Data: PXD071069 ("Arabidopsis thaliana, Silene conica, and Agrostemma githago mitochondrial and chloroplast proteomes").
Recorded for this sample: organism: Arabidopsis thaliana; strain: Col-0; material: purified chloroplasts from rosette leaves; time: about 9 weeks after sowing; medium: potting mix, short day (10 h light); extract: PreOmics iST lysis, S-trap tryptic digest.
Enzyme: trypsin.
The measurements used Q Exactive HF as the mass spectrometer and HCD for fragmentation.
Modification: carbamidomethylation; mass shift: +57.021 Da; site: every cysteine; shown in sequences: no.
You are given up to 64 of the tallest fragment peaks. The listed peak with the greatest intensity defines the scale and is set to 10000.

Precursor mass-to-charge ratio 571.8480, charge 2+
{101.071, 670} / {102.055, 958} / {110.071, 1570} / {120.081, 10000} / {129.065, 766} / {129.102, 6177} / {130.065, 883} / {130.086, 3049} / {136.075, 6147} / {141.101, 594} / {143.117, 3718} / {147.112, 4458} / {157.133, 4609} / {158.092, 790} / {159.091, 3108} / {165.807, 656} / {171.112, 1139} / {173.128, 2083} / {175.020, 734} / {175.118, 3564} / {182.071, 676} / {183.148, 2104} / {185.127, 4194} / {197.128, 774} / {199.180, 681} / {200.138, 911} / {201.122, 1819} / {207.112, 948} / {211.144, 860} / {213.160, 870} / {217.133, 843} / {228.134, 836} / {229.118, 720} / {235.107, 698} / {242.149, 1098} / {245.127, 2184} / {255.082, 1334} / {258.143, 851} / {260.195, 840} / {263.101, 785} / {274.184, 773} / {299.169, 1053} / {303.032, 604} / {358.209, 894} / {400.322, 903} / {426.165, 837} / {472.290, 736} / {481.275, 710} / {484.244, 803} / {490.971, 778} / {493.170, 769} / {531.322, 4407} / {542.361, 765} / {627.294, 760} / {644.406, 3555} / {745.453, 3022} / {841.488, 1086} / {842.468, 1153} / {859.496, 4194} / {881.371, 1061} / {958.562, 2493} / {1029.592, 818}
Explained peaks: 175.12 (y1) | 274.18 (y2) | 531.32 (y5) | 644.41 (y6) | 745.45 (y7) | 859.50 (y8) | 958.56 (y9) | 1029.59 (y10) | 185.13 (b2) | 158.09 (y1-NH3) | 841.49 (y8-H2O) | 842.47 (y8-NH3) | 481.28 (b5-H2O) | 157.13 (a2) | 258.14 (IGS internal)
Top hit: LAVNTIGSLVR, probability 0.99
Modified residues: none
Mass error: -0.4 ppm
Share of listed intensity explained: 32%
Backbone bonds with an ion: 8 of 10
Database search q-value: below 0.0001
From protein: Geranylgeranyl diphosphate reductase, chloroplastic (CHLP, Q9CA67)
Location: 444-454
Order taken from the database: G7-L9